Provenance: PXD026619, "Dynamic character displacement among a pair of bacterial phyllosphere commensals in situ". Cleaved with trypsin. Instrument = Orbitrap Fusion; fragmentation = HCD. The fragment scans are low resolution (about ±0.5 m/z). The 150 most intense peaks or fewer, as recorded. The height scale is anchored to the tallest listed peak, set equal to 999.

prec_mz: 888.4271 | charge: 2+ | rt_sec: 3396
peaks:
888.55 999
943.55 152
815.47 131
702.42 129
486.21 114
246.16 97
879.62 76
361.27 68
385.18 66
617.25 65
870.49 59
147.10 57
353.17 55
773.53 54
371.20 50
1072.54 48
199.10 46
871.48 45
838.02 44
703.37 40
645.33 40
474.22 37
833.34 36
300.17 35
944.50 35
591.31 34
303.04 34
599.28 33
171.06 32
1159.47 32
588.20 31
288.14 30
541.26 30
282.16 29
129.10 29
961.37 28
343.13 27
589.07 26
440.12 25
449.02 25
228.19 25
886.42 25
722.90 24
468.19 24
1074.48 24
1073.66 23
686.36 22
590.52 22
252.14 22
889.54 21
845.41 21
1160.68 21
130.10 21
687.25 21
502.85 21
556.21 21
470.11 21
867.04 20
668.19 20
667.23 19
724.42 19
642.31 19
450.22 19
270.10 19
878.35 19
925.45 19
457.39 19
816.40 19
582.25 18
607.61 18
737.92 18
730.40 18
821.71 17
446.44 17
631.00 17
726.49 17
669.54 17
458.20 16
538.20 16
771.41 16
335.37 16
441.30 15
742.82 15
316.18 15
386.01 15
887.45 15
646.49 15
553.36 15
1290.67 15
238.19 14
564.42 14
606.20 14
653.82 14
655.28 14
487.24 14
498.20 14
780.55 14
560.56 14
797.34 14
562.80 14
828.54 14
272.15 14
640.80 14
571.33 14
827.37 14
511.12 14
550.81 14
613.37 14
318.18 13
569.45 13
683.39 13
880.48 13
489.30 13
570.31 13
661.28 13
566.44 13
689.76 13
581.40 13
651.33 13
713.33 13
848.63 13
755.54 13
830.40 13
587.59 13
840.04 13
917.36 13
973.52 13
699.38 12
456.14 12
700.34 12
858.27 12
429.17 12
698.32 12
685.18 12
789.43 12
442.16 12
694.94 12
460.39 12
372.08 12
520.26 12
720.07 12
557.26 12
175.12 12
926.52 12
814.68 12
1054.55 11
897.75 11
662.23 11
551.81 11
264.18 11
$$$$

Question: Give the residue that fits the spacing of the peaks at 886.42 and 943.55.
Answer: Gap of 57.13 observed, consistent with residue mass 57.02 for glycine (G).

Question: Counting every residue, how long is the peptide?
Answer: Its length is 18 residues.

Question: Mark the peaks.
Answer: y1 (147.10), y2 (246.16), y3 (361.27), y4 (474.22), y6 (645.33), y7 (702.42), y8 (815.47), y9 (886.42), y10 (943.55), y11 (1072.54), y13 (1290.67), y16^2+ (789.43), y17^2+ (838.02), b2 (199.10), b3 (300.17), b4 (371.20), b5 (486.21), b6 (617.25), b8 (833.34), b10 (961.37), b11 (1074.48), y1-18 (129.10), y2-18 (228.19), y11-18 (1054.55), b3-18 (282.16), b4-18 (353.17), b5-18 (468.19), b6-18 (599.28), b7-18 (686.36), a2 (171.06), a3 (272.15), prec-18^2+ (879.62), b4 isotope (372.08), b5 isotope (487.24), y6 isotope (646.49), y8 isotope (816.40), y9 isotope (887.45), y10 isotope (944.50), y11 isotope (1073.66)

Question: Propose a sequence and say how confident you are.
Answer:
1. TPTADMSEGALGGNIDVK, firm, 99%

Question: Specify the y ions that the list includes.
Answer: y1, y2, y3, y4, y6, y7, y8, y9, y10, y11, y13, y16 and y17.